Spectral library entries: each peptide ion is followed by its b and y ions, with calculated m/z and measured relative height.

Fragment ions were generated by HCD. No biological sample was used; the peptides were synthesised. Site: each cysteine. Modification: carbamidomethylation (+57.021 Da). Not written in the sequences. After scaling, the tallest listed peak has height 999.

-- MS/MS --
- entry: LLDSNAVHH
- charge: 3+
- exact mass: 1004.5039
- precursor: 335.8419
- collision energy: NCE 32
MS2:
156.077=999 "y(1)"
227.175=90 "b(2)"
293.136=430 "y(2)"
342.202=40 "b(3)"
392.204=150 "y(3)"
463.241=160 "y(4)"
577.284=80 "y(5)"
664.316=120 "y(6)"
779.343=100 "y(7)"

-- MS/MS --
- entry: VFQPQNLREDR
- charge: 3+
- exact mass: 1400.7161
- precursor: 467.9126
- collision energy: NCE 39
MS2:
175.119=629 "y(1)"
247.144=110 "b(2)"
288.148=10 "y(4) 2+"
290.146=270 "y(2)"
344.690=30 "y(5) 2+"
401.712=60 "y(6) 2+"
419.188=90 "y(3)"
465.741=120 "y(7) 2+"
514.268=999 "y(8) 2+"
578.297=130 "y(9) 2+"
651.831=190 "y(10) 2+"
1027.528=30 "y(8)"

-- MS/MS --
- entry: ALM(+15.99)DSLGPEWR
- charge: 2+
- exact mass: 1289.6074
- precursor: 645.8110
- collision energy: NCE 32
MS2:
175.119=110 "y(1)"
185.128=200 "b(2)"
332.164=60 "b(3)"
361.198=300 "y(2)"
447.191=40 "b(4)"
490.241=20 "y(3)"
534.223=60 "b(5)"
553.750=40 "y(9) 2+"
587.294=310 "y(4)"
610.292=20 "y(10) 2+"
644.315=999 "y(5)"
757.399=340 "y(6)"
844.431=330 "y(7)"
959.458=450 "y(8)"
1106.494=130 "y(9)"

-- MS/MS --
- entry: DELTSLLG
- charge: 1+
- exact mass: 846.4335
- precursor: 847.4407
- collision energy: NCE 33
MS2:
189.123=140 "y(2)"
245.077=999 "b(2)"
358.161=799 "b(3)"
459.209=380 "b(4)"
546.241=130 "b(5)"
659.325=190 "b(6)"

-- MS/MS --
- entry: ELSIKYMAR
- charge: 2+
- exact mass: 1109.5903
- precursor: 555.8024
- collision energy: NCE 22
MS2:
175.119=100 "y(1)"
243.134=200 "b(2)"
246.156=50 "y(2)"
330.166=180 "b(3)"
334.681=60 "y(5) 2+"
377.197=100 "y(3)"
391.223=50 "y(6) 2+"
434.739=999 "y(7) 2+"
443.250=50 "b(4)"
491.281=599 "y(8) 2+"
540.260=599 "y(4)"
571.345=50 "b(5)"
668.355=519 "y(5)"
734.408=30 "b(6)"
781.439=150 "y(6)"
865.449=30 "b(7)"
868.471=420 "y(7)"
936.486=40 "b(8)"

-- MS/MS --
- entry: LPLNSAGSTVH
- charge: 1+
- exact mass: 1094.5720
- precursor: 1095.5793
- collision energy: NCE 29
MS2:
156.077=699 "y(1)"
211.144=200 "b(2)"
255.145=210 "y(2)"
324.228=110 "b(3)"
356.193=280 "y(3)"
438.271=280 "b(4)"
443.225=390 "y(4)"
500.246=999 "y(5)"
525.303=180 "b(5)"
571.283=689 "y(6)"
596.340=260 "b(6)"
653.362=280 "b(7)"
658.315=699 "y(7)"
740.394=240 "b(8)"
772.358=839 "y(8)"
841.441=420 "b(9)"
885.442=410 "y(9)"
940.510=899 "b(10)"
982.495=739 "y(10)"

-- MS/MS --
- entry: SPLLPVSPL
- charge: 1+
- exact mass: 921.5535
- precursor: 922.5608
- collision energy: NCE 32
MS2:
185.092=150 "b(2)"
229.155=440 "y(2)"
298.176=999 "b(3)"
316.187=529 "y(3)"
411.260=559 "b(4)"
508.313=70 "b(5)"
512.308=649 "y(5)"
607.381=120 "b(6)"
625.392=70 "y(6)"
694.413=90 "b(7)"

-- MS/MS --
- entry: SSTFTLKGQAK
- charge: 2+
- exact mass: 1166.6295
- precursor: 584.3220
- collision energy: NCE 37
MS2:
147.113=300 "y(1)"
175.071=250 "b(2)"
218.150=300 "y(2)"
276.119=110 "b(3)"
322.708=30 "y(6) 2+"
346.208=70 "y(3)"
373.232=170 "y(7) 2+"
403.230=989 "y(4)"
423.187=20 "b(4)"
446.766=230 "y(8) 2+"
497.290=170 "y(9) 2+"
524.235=30 "b(5)"
531.325=749 "y(5)"
540.806=80 "y(10) 2+"
644.409=549 "y(6)"
745.457=999 "y(7)"
822.436=10 "b(8)"
892.525=440 "y(8)"
950.494=10 "b(9)"
993.573=180 "y(9)"

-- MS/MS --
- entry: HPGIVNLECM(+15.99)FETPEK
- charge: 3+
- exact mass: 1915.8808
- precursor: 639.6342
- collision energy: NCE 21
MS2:
147.113=140 "y(1)"
235.119=160 "b(2)"
252.650=20 "b(5) 2+"
276.155=30 "y(2)"
309.672=90 "b(6) 2+"
366.214=330 "b(7) 2+"
373.208=849 "y(3)"
375.687=70 "y(6) 2+"
405.224=120 "b(4)"
430.735=360 "b(8) 2+"
449.205=190 "y(7) 2+"
474.256=529 "y(4)"
504.293=220 "b(5)"
510.750=180 "b(9) 2+"
529.220=999 "y(8) 2+"
584.268=240 "b(10) 2+"
593.741=130 "y(9) 2+"
603.298=440 "y(5)"
618.336=979 "b(6)"
650.283=150 "y(10) 2+"
657.802=230 "b(11) 2+"
707.305=30 "y(11) 2+"
722.323=290 "b(12) 2+"
731.420=679 "b(7)"
750.367=619 "y(6)"
772.847=390 "b(13) 2+"
860.462=669 "b(8)"
885.895=50 "b(15) 2+"
890.418=40 "y(15) 2+"
897.402=390 "y(7)"
1020.493=130 "b(9)"
1057.433=979 "y(8)"
1167.529=110 "b(10)"
1186.475=210 "y(9)"
1299.560=20 "y(10)"
1314.597=20 "b(11)"

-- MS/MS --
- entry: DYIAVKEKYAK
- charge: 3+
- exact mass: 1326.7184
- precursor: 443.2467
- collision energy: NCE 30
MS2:
147.113=110 "y(1)"
218.150=90 "y(2)"
279.098=300 "b(2)"
381.213=80 "y(3)"
383.727=210 "y(6) 2+"
392.182=30 "b(3)"
433.261=280 "y(7) 2+"
468.779=809 "y(8) 2+"
509.308=60 "y(4)"
525.321=999 "y(9) 2+"
606.853=50 "y(10) 2+"
638.351=170 "y(5)"
766.446=250 "y(6)"
865.514=120 "y(7)"
936.551=80 "y(8)"

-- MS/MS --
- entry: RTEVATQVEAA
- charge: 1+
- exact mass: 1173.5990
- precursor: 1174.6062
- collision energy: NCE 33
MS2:
258.156=180 "b(2)"
387.199=739 "b(3)"
658.352=200 "b(6)"
786.410=300 "b(7)"
1014.521=999 "b(9)"
1085.559=370 "b(10)"

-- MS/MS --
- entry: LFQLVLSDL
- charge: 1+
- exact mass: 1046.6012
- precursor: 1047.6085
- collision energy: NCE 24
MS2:
247.129=10 "y(2)"
261.160=50 "b(2)"
334.161=40 "y(3)"
389.218=719 "b(3)"
447.245=60 "y(4)"
502.302=759 "b(4)"
546.313=110 "y(5)"
601.371=999 "b(5)"
659.397=60 "y(6)"
714.455=410 "b(6)"
787.456=40 "y(7)"
801.487=120 "b(7)"
916.514=60 "b(8)"

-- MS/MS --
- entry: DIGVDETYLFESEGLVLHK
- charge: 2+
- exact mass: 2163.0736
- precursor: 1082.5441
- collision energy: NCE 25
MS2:
147.113=166 "y(1)"
229.118=166 "b(2)"
284.172=416 "y(2)"
286.140=500 "b(3)"
385.208=333 "b(4)"
397.256=666 "y(3)"
496.324=250 "y(4)"
500.235=166 "b(5)"
609.408=83 "y(5)"
629.278=250 "b(6)"
666.430=333 "y(6)"
730.325=333 "b(7)"
795.472=166 "y(7)"
832.930=166 "y(14) 2+"
882.504=500 "y(8)"
890.444=333 "y(15) 2+"
893.389=333 "b(8)"
939.978=250 "y(16) 2+"
968.489=666 "y(17) 2+"
1006.473=500 "b(9)"
1011.547=666 "y(9)"
1025.031=333 "y(18) 2+"
1153.541=166 "b(10)"
1158.615=999 "y(10)"
1271.699=666 "y(11)"
1434.763=250 "y(12)"

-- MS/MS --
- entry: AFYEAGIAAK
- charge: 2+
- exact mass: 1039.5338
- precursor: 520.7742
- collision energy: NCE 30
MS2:
147.113=130 "y(1)"
218.150=90 "y(2)"
219.113=370 "b(2)"
289.187=200 "y(3)"
382.176=60 "b(3)"
402.271=30 "y(4)"
411.721=110 "y(8) 2+"
459.293=190 "y(5)"
485.256=30 "y(9) 2+"
511.219=30 "b(4)"
530.330=529 "y(6)"
659.372=519 "y(7)"
822.436=999 "y(8)"
969.504=30 "y(9)"